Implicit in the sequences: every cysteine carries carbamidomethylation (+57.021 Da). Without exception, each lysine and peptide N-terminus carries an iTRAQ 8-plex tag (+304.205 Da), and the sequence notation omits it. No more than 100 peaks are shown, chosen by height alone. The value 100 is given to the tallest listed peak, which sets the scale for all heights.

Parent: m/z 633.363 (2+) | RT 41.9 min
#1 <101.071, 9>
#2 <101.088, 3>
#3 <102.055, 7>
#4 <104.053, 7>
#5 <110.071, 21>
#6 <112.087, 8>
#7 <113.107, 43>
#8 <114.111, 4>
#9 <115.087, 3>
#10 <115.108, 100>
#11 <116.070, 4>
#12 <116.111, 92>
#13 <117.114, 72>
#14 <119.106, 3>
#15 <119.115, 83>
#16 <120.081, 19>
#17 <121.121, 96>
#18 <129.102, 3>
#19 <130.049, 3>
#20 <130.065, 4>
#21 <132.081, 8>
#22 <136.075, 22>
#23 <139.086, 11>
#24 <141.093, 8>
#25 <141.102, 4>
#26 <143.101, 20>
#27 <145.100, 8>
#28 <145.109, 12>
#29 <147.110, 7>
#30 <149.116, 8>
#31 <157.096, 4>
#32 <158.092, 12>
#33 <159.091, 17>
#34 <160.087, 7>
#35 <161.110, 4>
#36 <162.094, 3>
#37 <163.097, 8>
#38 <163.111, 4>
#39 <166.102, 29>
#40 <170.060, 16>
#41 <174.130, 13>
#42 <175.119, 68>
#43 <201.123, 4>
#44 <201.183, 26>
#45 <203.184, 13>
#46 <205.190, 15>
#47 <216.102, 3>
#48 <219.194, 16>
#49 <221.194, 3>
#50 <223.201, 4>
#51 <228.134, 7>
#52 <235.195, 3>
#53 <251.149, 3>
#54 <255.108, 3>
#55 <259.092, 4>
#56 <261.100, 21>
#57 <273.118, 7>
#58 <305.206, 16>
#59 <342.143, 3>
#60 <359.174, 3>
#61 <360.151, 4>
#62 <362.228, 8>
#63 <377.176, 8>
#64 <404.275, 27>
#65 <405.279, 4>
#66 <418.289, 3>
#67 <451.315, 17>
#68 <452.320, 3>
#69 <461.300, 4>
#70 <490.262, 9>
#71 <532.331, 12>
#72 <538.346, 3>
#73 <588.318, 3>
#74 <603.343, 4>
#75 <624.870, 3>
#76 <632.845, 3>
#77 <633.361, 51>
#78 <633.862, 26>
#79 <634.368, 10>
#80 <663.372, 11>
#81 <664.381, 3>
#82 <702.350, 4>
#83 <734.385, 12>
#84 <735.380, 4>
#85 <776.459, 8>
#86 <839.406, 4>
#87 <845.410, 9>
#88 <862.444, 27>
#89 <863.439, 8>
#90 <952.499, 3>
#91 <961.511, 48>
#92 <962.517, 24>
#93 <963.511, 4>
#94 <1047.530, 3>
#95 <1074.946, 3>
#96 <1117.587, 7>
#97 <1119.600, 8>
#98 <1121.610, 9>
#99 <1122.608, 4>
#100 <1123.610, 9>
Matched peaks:
175.119 → y1 +R
377.176 → y3 +SD
490.262 → y4 +L
603.343 → y5 +L
734.385 → y6 +M
862.444 → y7 +Q
404.275 → b1 +V
532.331 → b2 +Q
663.372 → b3 +M
776.459 → b4 +L
158.092 → y1-NH3
273.118 → y2-NH3
359.174 → y3-H2O
360.151 → y3-NH3
845.410 → y7-NH3
633.361 → precursor++
101.071 → imm(Q)
104.053 → imm(M)
112.087 → imm(R-NH3)
113.107 → reporter
114.111 → reporter
115.108 → reporter
116.111 → reporter
117.114 → reporter
119.106 → reporter
119.115 → reporter
121.121 → reporter
405.279 → b1 isotope
633.862 → precursor++ isotope
634.368 → precursor++ 2nd isotope
664.381 → b3 isotope
Candidate peptides:
1) VQMLLSDR 0.99
Order taken from the database: S6-D7

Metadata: Digestion was done with trypsin. MS/MS acquired on Q Exactive.